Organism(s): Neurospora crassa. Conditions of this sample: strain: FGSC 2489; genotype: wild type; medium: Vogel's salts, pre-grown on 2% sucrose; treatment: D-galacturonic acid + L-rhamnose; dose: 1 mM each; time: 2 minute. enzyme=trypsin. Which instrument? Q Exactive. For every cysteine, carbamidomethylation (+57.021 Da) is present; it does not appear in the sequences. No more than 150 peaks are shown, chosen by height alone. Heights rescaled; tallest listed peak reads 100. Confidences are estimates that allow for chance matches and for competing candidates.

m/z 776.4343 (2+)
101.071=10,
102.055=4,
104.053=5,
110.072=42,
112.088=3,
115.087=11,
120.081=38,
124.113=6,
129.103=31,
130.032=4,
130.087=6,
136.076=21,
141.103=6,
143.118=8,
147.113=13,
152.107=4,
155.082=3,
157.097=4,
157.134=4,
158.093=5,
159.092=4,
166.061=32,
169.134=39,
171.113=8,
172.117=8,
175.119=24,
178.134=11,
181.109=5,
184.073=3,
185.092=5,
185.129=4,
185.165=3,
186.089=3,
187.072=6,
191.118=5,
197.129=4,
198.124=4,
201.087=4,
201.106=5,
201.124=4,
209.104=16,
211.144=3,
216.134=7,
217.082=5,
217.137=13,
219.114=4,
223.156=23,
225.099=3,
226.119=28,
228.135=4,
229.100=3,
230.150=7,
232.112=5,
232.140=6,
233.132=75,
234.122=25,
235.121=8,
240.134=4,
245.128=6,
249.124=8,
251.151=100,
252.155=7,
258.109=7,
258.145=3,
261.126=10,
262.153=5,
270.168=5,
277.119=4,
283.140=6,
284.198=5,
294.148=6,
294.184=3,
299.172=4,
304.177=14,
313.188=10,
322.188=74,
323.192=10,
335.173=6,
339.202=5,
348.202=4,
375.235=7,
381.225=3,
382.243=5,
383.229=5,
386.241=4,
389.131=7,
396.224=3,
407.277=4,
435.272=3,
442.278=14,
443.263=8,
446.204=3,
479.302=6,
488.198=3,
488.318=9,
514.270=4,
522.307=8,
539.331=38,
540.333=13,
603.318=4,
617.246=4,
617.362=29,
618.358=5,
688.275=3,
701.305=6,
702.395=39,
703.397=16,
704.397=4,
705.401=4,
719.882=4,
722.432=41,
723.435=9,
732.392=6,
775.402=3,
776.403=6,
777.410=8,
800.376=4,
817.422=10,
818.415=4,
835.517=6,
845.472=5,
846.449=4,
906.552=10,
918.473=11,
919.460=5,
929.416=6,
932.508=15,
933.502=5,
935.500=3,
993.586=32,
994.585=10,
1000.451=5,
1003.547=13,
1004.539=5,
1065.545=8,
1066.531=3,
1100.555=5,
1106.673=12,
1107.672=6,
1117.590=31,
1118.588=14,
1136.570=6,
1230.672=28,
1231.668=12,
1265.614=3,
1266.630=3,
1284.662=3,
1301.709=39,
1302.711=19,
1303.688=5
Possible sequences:
1) LHAINASLDEILSR	90%
Modifications: none
Formula: C67H114N20O22
Calculated monoisotopic mass: 1550.8417 Da
Precursor mass error: +8.0 ppm
Explained intensity: 36%
Backbone bonds with an ion: 13 of 13
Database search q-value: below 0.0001
Source protein: Nucleoporin Nup44 (NCU02473, Q7SG91)
Protein positions: 161-174
Organism: Neurospora crassa
Observed mass: 1550.854 Da
Order not fixed by the main ion series: none
Peak identities:
102.055  imm(E)
110.072  imm(H)
112.088  imm(R-NH3)
158.093  y1-NH3
175.119  y1
223.156  a2
245.128  y2-NH3
251.151  b2
252.155  b2+i
262.153  y2
299.172  int AIN
304.177  b3-H2O
322.188  b3
323.192  b3+i
375.235  y3
407.277  a4
435.272  b4
488.318  y4
603.318  b6-NH3
617.362  y5
719.882  y13²⁺
732.392  y6
845.472  y7
918.473  b9-NH3
932.508  y8
935.500  b9
1003.547  y9
1100.555  y10-NH3
1117.590  y10
1118.588  y10+i
1230.672  y11
1231.668  y11+i
1301.709  y12
1302.711  y12+i